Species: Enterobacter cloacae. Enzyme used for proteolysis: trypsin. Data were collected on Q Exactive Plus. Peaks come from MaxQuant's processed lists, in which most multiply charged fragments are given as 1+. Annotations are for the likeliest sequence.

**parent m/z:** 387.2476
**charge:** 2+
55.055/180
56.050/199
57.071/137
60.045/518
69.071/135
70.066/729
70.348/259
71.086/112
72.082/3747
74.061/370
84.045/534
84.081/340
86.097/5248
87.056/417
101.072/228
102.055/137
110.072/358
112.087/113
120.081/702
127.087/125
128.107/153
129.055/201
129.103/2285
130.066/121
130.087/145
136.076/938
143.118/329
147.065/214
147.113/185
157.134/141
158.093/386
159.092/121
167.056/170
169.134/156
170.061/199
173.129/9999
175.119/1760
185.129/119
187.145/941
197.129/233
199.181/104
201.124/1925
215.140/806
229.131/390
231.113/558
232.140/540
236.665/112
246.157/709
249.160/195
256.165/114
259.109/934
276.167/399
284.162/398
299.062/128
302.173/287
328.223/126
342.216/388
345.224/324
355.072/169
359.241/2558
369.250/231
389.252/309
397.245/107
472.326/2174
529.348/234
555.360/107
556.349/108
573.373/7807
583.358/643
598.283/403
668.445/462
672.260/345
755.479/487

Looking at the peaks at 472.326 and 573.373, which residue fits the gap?
gap=101.047; residue=threonine (T); residue mass=101.048

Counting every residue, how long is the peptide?
Residue count: 7.

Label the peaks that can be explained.
ion	m/z
a2	173.129
y5	573.373
immonium L/I	86.097
y3	359.241
y4	472.326
b2	201.124
y1	175.119
LT-CO internal	187.145
LT internal	215.140
y2	246.157
a1	60.045
y6-H2O	668.445
b3-H2O	284.162
y2-NH3	229.131
y3-NH3	342.216
y1-NH3	158.093
immonium T	74.061
b3	302.173
LT-H2O internal	197.129
LA-CO internal	157.134
LTL internal	328.223
LA internal	185.129
immonium R-NH3	112.087
y4++	236.665
y5-NH3	556.349
b4-H2O	397.245
y5-H2O	555.360

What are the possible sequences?
SLTLLAR
Assignment confidence: 0.98
Not ruled out: none

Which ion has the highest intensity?
m/z 173.129 is a2: the first 2 residues (SL), charge 1+, minus CO.

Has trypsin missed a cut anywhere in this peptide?
None present.

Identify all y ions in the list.
y1, y2, y3, y4 and y5.